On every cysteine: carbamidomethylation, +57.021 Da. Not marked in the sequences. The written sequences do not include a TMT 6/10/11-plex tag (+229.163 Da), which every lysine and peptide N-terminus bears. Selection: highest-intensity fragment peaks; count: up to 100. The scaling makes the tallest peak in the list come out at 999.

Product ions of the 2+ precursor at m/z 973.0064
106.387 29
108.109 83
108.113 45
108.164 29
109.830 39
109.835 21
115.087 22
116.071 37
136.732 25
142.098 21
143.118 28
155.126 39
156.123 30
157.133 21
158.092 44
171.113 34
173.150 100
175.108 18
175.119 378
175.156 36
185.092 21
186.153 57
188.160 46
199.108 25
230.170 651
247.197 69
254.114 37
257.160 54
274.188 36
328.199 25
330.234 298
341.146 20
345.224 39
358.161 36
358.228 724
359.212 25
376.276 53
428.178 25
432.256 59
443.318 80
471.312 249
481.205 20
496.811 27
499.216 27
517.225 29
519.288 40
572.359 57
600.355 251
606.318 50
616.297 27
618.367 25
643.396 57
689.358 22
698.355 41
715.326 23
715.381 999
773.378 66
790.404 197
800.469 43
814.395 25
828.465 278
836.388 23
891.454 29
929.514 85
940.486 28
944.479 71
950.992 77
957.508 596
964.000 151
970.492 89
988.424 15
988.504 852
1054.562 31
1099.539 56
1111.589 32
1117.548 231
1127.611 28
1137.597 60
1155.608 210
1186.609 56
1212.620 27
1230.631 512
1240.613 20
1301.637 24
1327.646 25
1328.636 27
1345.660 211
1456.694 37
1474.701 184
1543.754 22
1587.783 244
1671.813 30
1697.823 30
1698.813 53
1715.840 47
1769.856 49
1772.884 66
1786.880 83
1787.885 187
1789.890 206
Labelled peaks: 143.118 [internal AV-CO]; 158.092 [y1-NH3]; 171.113 [internal AV]; 175.119 [y1]; 185.092 [internal PS]; 199.108 [internal PT]; 230.170 [tag ion]; 257.160 [y2-NH3]; 274.188 [y2]; 328.199 [y3-NH3]; 330.234 [a1]; 345.224 [y3]; 358.161 [internal LED]; 358.228 [b1]; 432.256 [y4]; 443.318 [a2]; 471.312 [b2]; 517.225 [internal PSSSSA]; 519.288 [y5]; 572.359 [a3]; 600.355 [b3]; 606.318 [y6]; 698.355 [b4-NH3]; 715.381 [b4]; 773.378 [y8-NH3]; 790.404 [y8]; 800.469 [a5]; 828.465 [b5]; 891.454 [y9]; 929.514 [a6]; 940.486 [b6-NH3]; 957.508 [b6]; 964.000 [p-H2O++]; 970.492 [y10-H2O]; 988.504 [y10]; 1054.562 [b7]; 1099.539 [y11-H2O]; 1117.548 [y11]; 1127.611 [a8]; 1137.597 [b8-H2O]; 1155.608 [b8]; 1212.620 [y12-H2O]; 1230.631 [y12]; 1327.646 [y13-H2O]; 1328.636 [y13-NH3]; 1345.660 [y13]; 1456.694 [y14-H2O]; 1474.701 [y14]; 1587.783 [y15]; 1671.813 [b14]
Interpretation: QLEDIEPTPSSSSAVR
ID confidence: high
Elemental formula: C79[13C]4H138N21[15N]O31
Monoisotopic mass: 1944.0003 Da
Intensity explained: 79%
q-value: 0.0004
Protein: WD repeat-containing protein 70 (Wdr70, Q5EB92)
Location: 76-91
Observed mass: 1943.998 Da
Order taken from the database: P9-S10

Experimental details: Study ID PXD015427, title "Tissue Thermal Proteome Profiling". The sample is from Rattus norvegicus. The proteins had been digested by trypsin. Note that the data were acquired on Q Exactive with HCD fragmentation.